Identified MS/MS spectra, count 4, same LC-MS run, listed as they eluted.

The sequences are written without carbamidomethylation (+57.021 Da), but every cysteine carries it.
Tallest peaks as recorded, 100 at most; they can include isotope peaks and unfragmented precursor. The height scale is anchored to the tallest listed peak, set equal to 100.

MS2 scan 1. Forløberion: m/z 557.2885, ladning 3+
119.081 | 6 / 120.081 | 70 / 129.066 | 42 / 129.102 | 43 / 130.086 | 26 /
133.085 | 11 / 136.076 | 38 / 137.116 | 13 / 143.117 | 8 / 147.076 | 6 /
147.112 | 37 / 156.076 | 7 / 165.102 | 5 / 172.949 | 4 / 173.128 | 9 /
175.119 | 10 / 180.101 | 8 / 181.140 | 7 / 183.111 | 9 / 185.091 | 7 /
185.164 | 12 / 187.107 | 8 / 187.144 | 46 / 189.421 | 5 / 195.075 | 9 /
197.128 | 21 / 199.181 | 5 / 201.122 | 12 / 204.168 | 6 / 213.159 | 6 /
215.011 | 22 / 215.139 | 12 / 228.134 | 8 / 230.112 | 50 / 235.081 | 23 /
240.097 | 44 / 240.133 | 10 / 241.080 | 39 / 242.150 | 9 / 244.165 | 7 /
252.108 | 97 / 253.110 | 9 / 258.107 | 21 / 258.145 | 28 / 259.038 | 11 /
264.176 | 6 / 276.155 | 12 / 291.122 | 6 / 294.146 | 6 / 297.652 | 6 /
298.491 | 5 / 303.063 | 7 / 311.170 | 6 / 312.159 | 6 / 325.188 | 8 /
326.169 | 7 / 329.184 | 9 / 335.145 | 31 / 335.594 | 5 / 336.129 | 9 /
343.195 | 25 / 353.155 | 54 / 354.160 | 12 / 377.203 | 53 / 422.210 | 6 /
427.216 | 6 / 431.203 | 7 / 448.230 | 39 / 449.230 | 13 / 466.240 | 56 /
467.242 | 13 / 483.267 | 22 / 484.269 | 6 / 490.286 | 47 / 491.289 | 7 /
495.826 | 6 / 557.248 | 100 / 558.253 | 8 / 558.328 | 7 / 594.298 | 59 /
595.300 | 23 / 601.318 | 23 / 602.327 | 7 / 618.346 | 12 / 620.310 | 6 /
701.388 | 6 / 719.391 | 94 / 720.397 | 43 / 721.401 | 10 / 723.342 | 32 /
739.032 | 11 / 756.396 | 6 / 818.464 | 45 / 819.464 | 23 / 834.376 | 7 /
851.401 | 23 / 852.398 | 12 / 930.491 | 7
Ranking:
#1 NHTLQEQVTQLTEK at M+1 | probable
Share of listed intensity explained: 67%
Interpreted peaks:
m/z 147.112: y1
m/z 276.155: y2
m/z 377.203: y3
m/z 490.286: y4
m/z 618.346: y5
m/z 719.391: y6
m/z 818.464: y7
m/z 252.108: b2
m/z 353.155: b3
m/z 466.240: b4
m/z 594.298: b5
m/z 297.652: b5++
m/z 723.342: b6
m/z 851.401: b7
m/z 129.102: y1-H2O
m/z 130.086: y1-NH3
m/z 258.145: y2-H2O
m/z 180.101: y3-H2O++
m/z 601.318: y5-NH3
m/z 701.388: y6-H2O
m/z 235.081: b2-NH3
m/z 335.145: b3-H2O
m/z 336.129: b3-NH3
m/z 448.230: b4-H2O
m/z 834.376: b7-NH3
m/z 173.128: internal VT-CO
m/z 183.111: internal VT-H2O
m/z 187.144: internal TL-CO
m/z 197.128: internal TL-H2O
m/z 201.122: internal VT
m/z 215.139: internal TL
m/z 228.134: internal QV
m/z 230.112: internal TQ
m/z 240.097: internal QE-H2O
m/z 242.150: internal LQ
m/z 258.107: internal QE
m/z 325.188: internal TLQ-H2O
m/z 343.195: internal TLQ
m/z 253.110: b2 M+1
m/z 354.160: b3 M+1
m/z 449.230: b4-H2O M+1
m/z 467.242: b4 M+1
m/z 491.289: y4 M+1
m/z 595.300: b5 M+1
m/z 602.327: y5-NH3 M+1
m/z 720.397: y6 M+1
m/z 721.401: y6 M+2
m/z 819.464: y7 M+1
m/z 852.398: b7 M+1

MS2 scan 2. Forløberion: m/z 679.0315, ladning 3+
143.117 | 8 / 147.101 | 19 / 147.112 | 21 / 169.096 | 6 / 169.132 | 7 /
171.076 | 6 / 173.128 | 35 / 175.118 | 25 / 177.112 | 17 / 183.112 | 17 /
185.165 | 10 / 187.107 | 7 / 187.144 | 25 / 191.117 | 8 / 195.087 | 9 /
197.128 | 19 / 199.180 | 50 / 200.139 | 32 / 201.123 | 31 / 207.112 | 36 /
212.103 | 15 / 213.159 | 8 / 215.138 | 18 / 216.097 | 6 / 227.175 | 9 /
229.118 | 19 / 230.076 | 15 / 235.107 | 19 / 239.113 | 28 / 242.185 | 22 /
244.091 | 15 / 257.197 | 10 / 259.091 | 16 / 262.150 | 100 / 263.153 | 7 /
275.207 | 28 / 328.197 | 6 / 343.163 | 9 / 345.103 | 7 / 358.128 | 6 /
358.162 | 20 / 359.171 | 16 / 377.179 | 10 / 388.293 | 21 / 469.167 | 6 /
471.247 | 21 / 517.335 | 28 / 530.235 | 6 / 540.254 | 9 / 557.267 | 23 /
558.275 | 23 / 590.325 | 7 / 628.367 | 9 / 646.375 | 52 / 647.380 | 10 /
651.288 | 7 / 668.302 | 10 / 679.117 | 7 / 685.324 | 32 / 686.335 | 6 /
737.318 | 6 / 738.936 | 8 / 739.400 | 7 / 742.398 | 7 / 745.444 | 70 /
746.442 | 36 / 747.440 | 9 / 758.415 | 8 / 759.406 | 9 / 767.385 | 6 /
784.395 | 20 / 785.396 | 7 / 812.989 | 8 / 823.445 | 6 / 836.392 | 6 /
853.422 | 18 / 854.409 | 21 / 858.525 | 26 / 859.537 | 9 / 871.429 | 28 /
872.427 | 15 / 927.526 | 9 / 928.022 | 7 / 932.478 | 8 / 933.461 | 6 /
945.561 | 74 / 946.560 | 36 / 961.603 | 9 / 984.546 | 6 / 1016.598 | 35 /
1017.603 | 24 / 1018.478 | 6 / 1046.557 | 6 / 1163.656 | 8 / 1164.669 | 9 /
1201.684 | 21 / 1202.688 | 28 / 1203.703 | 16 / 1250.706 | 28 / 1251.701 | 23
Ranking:
#1 AKQNDQVSFASLVEELKK at M+1 | probable
Share of listed intensity explained: 49%
Interpreted peaks:
m/z 147.112: y1
m/z 275.207: y2
m/z 388.293: y3
m/z 517.335: y4
m/z 646.375: y5
m/z 745.444: y6
m/z 858.525: y7
m/z 945.561: y8
m/z 1016.598: y9
m/z 1163.656: y10
m/z 1250.706: y11
m/z 200.139: b2
m/z 328.197: b3
m/z 557.267: b5
m/z 685.324: b6
m/z 343.163: b6++
m/z 784.395: b7
m/z 871.429: b8
m/z 257.197: y2-H2O
m/z 628.367: y5-H2O
m/z 183.112: b2-NH3
m/z 668.302: b6-NH3
m/z 853.422: b8-H2O
m/z 854.409: b8-NH3
m/z 358.162: internal VEE
m/z 471.247: internal LVEE
m/z 558.275: b5 M+1
m/z 647.380: y5 M+1
m/z 746.442: y6 M+1
m/z 747.440: y6 M+2
m/z 785.396: b7 M+1
m/z 872.427: b8 M+1
m/z 946.560: y8 M+1
m/z 1017.603: y9 M+1
m/z 1164.669: y10 M+1
m/z 1251.701: y11 M+1

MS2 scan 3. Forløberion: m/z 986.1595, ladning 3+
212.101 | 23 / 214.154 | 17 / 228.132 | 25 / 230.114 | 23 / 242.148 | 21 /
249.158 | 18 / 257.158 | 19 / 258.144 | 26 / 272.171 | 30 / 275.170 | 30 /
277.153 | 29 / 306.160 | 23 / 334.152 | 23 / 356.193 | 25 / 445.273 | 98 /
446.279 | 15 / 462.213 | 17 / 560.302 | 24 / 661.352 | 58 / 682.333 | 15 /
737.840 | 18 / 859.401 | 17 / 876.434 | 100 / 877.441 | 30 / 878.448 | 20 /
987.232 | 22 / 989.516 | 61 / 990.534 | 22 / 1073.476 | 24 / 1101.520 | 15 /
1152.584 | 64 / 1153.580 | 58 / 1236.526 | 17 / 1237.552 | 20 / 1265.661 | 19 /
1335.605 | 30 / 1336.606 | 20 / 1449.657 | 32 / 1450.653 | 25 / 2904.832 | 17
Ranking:
#1 FWQENRPDYVNIQLYLSQTDGIQK at M+1 | probable
Share of listed intensity explained: 87%
Interpreted peaks:
m/z 275.170: y2
m/z 445.273: y4
m/z 560.302: y5
m/z 661.352: y6
m/z 876.434: y8
m/z 989.516: y9
m/z 1152.584: y10
m/z 1265.661: y11
m/z 334.152: b2
m/z 462.213: b3
m/z 1073.476: b8
m/z 1236.526: b9
m/z 1335.605: b10
m/z 1449.657: b11
m/z 257.158: y2-H2O
m/z 258.144: y2-NH3
m/z 859.401: y8-NH3
m/z 306.160: a2
m/z 212.101: internal QT-H2O
m/z 214.154: internal IQ-CO
m/z 228.132: internal NI
m/z 230.114: internal QT
m/z 242.148: internal IQ
m/z 249.158: internal LY-CO
m/z 277.153: internal LY
m/z 356.193: internal NIQ
m/z 446.279: y4 M+1
m/z 877.441: y8 M+1
m/z 878.448: y8 M+2
m/z 1153.580: y10 M+1
m/z 1336.606: b10 M+1
m/z 1450.653: b11 M+1

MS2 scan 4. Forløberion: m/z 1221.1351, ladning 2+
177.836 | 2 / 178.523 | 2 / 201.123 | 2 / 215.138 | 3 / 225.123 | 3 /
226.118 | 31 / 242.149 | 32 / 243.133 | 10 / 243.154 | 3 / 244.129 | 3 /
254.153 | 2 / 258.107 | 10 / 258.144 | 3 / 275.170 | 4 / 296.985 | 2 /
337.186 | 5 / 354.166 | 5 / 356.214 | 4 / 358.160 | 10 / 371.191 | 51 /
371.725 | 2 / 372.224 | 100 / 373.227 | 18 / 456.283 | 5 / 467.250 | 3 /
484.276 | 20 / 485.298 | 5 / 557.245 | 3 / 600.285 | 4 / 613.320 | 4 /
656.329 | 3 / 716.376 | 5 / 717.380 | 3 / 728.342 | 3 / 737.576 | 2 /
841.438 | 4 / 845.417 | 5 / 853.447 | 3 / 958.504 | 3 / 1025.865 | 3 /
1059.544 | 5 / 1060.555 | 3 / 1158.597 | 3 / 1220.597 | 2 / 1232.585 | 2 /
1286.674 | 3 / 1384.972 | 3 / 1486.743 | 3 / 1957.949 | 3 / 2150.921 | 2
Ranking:
#1 IQEIIEDLEAQVTLECAIPQK at M+1 | probable
Share of listed intensity explained: 85%
Interpreted peaks:
m/z 275.170: y2
m/z 372.224: y3
m/z 485.298: y4
m/z 716.376: y6
m/z 845.417: y7
m/z 958.504: y8
m/z 1059.544: y9
m/z 1158.597: y10
m/z 1286.674: y11
m/z 1486.743: y13
m/z 242.149: b2
m/z 371.191: b3
m/z 484.276: b4
m/z 841.438: b7
m/z 258.144: y2-NH3
m/z 225.123: b2-NH3
m/z 354.166: b3-NH3
m/z 467.250: b4-NH3
m/z 456.283: a4
m/z 201.123: internal VT
m/z 215.138: internal TL
m/z 226.118: internal PQ
m/z 243.133: internal EI
m/z 258.107: internal QE
m/z 358.160: internal IED
m/z 243.154: b2 M+1
m/z 373.227: y3 M+1
m/z 717.380: y6 M+1
m/z 1060.555: y9 M+1

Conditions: The sample was taken from Homo sapiens. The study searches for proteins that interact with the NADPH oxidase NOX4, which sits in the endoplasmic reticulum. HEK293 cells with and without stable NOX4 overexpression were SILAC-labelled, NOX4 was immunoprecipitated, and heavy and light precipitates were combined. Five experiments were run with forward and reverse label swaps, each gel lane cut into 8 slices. Sample details: strain: HEK293; material: NOX4 co-immunoprecipitate from cell lysate; treatment: bait: anti-NOX4 antibody; mixed: NOX4 overexpressing versus control HEK293 cells; fraction: gel slice 08. Digestion was done with trypsin. Which fragmentation method? HCD.